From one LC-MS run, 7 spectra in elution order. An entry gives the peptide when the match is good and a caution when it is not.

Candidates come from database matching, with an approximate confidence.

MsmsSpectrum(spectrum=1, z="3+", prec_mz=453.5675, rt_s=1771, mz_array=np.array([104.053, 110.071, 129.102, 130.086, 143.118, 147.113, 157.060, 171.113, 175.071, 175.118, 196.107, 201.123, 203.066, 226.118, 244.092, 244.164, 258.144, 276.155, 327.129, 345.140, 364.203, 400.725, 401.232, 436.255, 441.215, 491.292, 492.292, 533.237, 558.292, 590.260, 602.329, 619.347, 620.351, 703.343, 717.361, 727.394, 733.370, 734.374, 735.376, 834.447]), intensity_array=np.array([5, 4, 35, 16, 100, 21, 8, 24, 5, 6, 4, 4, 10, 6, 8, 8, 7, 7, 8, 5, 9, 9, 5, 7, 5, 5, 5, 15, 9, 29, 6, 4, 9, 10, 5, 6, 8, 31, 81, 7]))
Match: (+27.99)-SKDEPQRETLK (confidence 30%); else S(+27.99)KDEPQRETLK (confidence 5%); else other (confidence 65%)
These differ only in where the modification sits.
Peaks accounted for under the best match: [(129.10, "y1-H2O"), (130.09, "y1-NH3"), (147.11, "y1"), (226.12, "b2-H2O"), (436.26, "y7++"), (558.29, "y9++")]

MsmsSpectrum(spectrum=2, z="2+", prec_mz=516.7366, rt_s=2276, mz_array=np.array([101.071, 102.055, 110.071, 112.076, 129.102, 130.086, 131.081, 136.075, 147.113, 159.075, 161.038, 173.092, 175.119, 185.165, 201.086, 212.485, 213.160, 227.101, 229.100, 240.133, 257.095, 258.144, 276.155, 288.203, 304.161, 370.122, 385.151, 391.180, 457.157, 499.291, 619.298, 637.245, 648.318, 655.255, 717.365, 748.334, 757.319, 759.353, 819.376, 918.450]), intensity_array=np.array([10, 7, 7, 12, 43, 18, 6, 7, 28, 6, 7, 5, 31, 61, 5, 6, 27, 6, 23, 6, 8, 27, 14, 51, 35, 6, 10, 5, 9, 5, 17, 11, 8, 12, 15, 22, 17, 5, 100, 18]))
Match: C(+57.02)IQ(-17.03)EKDEK (confidence 65%); else other (confidence 35%)
Peaks accounted for: [(102.06, "Imm-E"), (129.10, "y1-H2O"), (130.09, "y1-NH3"), (147.11, "y1"), (258.14, "y2-H2O"), (276.16, "y2"), (385.15, "b3"), (391.18, "y3"), (648.32, "y5"), (757.32, "b6"), (759.35, "y6")]

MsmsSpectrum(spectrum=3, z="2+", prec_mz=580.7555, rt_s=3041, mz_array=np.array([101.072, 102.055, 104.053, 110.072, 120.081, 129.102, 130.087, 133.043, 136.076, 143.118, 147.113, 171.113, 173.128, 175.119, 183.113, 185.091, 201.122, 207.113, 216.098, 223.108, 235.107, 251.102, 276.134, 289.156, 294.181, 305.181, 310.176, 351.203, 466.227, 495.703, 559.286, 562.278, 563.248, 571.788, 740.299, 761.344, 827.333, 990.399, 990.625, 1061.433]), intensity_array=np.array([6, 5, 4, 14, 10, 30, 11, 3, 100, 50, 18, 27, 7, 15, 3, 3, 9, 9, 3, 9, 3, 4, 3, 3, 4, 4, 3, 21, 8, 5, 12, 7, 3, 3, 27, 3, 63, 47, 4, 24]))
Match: VAYSC(+57.02)NN(+0.98)GFK (confidence 99%)
Peaks accounted for: [(120.08, "Imm-F"), (129.10, "y1-H2O"), (130.09, "y1-NH3"), (133.04, "Imm-C(cam)"), (136.08, "Imm-Y"), (143.12, "a2"), (147.11, "y1"), (171.11, "b2"), (207.11, "int AY-CO"), (223.11, "int YS-CO"), (235.11, "int AY"), (251.10, "int YS"), (294.18, "y2"), (351.20, "y3"), (466.23, "y4"), (495.70, "y8++"), (563.25, "y5-NH3"), (740.30, "y6"), (827.33, "y7"), (990.40, "y8"), (1061.43, "y9")]

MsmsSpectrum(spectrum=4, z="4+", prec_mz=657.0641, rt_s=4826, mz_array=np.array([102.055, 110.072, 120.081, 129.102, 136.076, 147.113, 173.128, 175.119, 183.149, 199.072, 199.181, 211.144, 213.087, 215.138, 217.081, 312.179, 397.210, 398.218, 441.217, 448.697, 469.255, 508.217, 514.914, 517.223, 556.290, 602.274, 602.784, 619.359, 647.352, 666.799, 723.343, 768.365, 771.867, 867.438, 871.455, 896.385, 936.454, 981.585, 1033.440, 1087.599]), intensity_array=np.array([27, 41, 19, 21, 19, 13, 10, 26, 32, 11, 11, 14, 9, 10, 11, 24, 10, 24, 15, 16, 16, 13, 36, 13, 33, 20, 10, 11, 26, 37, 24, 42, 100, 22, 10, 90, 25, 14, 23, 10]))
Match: FLHASPDVSEPIEGLHPNEDEHR (confidence 99%)
Peaks accounted for: [(102.06, "Imm-E"), (110.07, "Imm-H"), (120.08, "Imm-F"), (175.12, "y1"), (183.15, "int PI-CO"), (199.07, "int SE-H2O"), (211.14, "int PI"), (213.09, "int PD"), (217.08, "int SE"), (312.18, "y2"), (397.21, "int PIEG"), (398.22, "b3"), (441.22, "y3"), (448.70, "y7++"), (469.26, "b4"), (508.22, "y8-H2O++"), (514.91, "y13+++"), (517.22, "y8++"), (556.29, "b5"), (602.27, "y10++"), (647.35, "int PIEGLH"), (666.80, "y11++"), (723.34, "y12++"), (768.37, "b7"), (771.87, "y13++"), (867.44, "b8"), (896.39, "y7"), (936.45, "b9-H2O"), (1033.44, "y8")]

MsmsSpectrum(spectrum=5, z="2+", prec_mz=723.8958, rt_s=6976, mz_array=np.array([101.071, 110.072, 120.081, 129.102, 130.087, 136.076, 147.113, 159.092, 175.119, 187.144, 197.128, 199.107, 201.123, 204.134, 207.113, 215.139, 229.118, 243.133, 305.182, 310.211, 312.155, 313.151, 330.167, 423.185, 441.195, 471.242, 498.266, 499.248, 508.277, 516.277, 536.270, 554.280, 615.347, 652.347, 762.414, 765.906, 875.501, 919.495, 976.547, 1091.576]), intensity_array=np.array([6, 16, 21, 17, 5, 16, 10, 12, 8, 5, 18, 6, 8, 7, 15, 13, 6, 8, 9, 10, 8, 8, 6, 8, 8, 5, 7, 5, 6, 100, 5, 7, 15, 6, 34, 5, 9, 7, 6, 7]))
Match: (+27.99)-LTLDTIFVPNTGK (confidence 25%); else other (confidence 75%)
Peaks accounted for: [(120.08, "Imm-F"), (129.10, "y1-H2O"), (130.09, "y1-NH3"), (147.11, "y1"), (197.13, "int VP"), (201.12, "int LD-CO"), (204.13, "y2"), (215.14, "a2"), (229.12, "int LD"), (243.13, "b2"), (305.18, "y3"), (312.16, "int TLD-H2O"), (313.15, "int PNT"), (330.17, "int TLD"), (471.24, "b4"), (498.27, "y5-H2O"), (499.25, "y5-NH3"), (516.28, "y5"), (554.28, "b5-H2O"), (615.35, "y6"), (762.41, "y7"), (875.50, "y8"), (976.55, "y9"), (1091.58, "y10")]

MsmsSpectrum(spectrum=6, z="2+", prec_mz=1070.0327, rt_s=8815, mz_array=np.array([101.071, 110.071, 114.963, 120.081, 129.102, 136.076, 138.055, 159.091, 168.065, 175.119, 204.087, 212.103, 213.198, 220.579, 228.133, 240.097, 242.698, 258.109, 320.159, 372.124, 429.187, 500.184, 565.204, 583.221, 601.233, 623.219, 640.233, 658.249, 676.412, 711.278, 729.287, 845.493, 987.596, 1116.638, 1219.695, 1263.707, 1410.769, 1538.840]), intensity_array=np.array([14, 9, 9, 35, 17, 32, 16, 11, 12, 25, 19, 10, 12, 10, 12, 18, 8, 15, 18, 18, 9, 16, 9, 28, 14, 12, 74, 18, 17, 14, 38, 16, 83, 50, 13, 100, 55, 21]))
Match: C(+39.99)VEQTGAFFEPTLAALFVR (confidence 70%); else other (confidence 30%)
Peaks accounted for: [(101.07, "Imm-Q"), (120.08, "Imm-F"), (175.12, "y1"), (240.10, "int EQ-H2O"), (258.11, "int EQ"), (372.12, "b3"), (500.18, "b4"), (583.22, "b5-H2O"), (601.23, "b5"), (640.23, "b6-H2O"), (658.25, "b6"), (676.41, "y6"), (711.28, "b7-H2O"), (729.29, "b7"), (987.60, "y9"), (1116.64, "y10"), (1263.71, "y11"), (1410.77, "y12"), (1538.84, "y14")]

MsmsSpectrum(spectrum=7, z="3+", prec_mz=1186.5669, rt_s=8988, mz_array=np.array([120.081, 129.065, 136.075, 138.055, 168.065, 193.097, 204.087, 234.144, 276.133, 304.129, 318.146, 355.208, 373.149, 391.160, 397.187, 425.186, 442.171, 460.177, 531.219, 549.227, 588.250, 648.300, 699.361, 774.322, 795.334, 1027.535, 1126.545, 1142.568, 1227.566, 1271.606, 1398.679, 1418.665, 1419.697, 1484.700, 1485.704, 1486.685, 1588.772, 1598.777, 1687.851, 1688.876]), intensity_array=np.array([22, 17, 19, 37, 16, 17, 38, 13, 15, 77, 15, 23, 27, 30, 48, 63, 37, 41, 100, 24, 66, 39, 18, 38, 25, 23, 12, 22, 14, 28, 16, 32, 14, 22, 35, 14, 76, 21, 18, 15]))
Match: (+27.99)-FQSSAVM(+15.99)ALQEASEAYLVGLFEDTNLC(+57.02)AIHAK (confidence 40%); else other (confidence 60%)
Peaks accounted for: [(120.08, "Imm-F"), (136.08, "Imm-Y"), (276.13, "a2"), (304.13, "b2"), (318.15, "int AVM(+15.99)"), (355.21, "y3"), (373.15, "b3-H2O"), (391.16, "b3"), (460.18, "b4-H2O"), (531.22, "b5-H2O"), (549.23, "b5"), (648.30, "b6"), (699.36, "y6"), (795.33, "b7"), (1027.54, "y9"), (1142.57, "y10"), (1271.61, "y11"), (1418.67, "y12"), (1588.77, "y14"), (1687.85, "y15")]

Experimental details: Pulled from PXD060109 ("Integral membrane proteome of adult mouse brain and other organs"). The sample under study is from Mus musculus. Experimental condition: genotype: wild type; material: spleen; extract: integral membrane fraction (carbonate-extracted); time: adult. enzyme=trypsin.